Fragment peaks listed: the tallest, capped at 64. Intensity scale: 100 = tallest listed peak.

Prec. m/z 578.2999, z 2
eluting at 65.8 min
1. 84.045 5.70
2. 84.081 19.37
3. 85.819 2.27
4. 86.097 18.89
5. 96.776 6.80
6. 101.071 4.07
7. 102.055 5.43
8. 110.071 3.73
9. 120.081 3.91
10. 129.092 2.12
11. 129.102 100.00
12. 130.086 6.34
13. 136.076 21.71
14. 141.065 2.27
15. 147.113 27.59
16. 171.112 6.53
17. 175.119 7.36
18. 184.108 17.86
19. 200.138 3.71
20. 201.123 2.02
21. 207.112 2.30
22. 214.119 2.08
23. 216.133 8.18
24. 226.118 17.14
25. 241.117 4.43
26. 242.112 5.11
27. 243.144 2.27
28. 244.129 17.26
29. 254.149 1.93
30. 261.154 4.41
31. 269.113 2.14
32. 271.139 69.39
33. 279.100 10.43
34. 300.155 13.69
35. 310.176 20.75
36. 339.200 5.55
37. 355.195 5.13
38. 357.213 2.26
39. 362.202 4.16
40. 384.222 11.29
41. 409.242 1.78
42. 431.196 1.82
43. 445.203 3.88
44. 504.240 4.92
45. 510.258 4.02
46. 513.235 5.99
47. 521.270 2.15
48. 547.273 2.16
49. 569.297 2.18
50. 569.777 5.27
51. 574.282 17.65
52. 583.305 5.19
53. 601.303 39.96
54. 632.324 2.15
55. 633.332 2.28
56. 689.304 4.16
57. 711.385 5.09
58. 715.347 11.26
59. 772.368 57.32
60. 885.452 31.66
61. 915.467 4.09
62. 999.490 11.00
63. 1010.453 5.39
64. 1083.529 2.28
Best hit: (cam)-VNIGNPGSGQR
Posterior probability: 85%
Modified residues: carbamidomethylation on the N-terminus
Monoisotopic mass: 1154.5792 Da
Precursor mass error: +5.2 ppm
Intensity explained: 54%
Cleavages seen: 6 of 10
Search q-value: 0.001
Neutral mass: 1154.585 Da
Residues the ladder does not order: P6-Q10
Peaks accounted for: 84.045 -> imm Q-NH3 | 86.097 -> imm L/I | 101.071 -> imm Q | 129.102 -> a1 | 171.112 -> int(IG) | 175.119 -> y1 | 242.112 -> int(PGS) | 243.144 -> a2 | 271.139 -> b2 | 384.222 -> b3 | 569.777 -> precursor-NH3++ | 601.303 -> y6 | 715.347 -> y7 | 772.368 -> y8 | 885.452 -> y9 | 999.490 -> y10

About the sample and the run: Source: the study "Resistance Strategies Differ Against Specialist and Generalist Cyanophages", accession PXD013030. Peptides were produced with trypsin as the protease. Precursors were fragmented using HCD; instrument: Q Exactive.